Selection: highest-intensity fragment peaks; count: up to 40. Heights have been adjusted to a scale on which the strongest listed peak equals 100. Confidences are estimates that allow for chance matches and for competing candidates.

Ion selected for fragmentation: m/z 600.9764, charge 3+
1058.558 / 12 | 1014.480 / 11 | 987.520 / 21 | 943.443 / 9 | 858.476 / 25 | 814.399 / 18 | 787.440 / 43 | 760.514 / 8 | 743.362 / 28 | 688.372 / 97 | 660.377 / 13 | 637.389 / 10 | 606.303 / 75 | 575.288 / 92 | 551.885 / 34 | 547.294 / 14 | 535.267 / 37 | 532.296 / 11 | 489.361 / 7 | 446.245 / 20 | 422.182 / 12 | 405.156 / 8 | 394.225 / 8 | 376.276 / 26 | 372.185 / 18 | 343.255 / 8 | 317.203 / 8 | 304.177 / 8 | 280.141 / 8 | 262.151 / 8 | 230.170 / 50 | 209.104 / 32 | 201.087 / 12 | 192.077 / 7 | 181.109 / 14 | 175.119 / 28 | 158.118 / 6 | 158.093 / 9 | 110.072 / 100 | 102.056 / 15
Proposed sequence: (+229.16)-SEELVAEAHALC(+57.02)SR - firm
Modified residues: a TMT 6/10/11-plex tag on the N-terminus and carbamidomethylation on C12; Chemical formula: C72[13C]4H126N21[15N]O26S; Monoisotopic mass: 1799.9039 Da; Intensity explained: 86%; Cleavages seen: 13 of 13; Taxon: Mus musculus; Residues whose order the peaks leave open: none
Peak assignments:
- imm(E), 102.056
- imm(H), 110.072
- y1-NH3, 158.093
- y1, 175.119
- internal AH-CO, 181.109
- internal AE, 201.087
- internal AH, 209.104
- whole tag, 230.170
- y2, 262.151
- internal AHA, 280.141
- b1, 317.203
- y6++, 372.185
- y3-NH3, 405.156
- y3, 422.182
- b2, 446.245
- y4, 535.267
- a3, 547.294
- b3, 575.288
- y5, 606.303
- a4, 660.377
- b4, 688.372
- y6, 743.362
- b5, 787.440
- y7, 814.399
- b6, 858.476
- y8, 943.443
- b7, 987.520
- y9, 1014.480
- b8, 1058.558

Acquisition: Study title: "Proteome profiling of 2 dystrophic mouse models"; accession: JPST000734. The sample derives from Mus musculus. The sample: strain: C57BL/6 background; material: tibialis anterior muscle; health: mixed: healthy and Duchenne muscular dystrophy models; time: 16 weeks of age; multiplexed genotypes: wild type, mdx, mdx52 (3 mice each); fraction: IEF fraction 62. The protease used was trypsin. Instrument and fragmentation method: Q Exactive, HCD.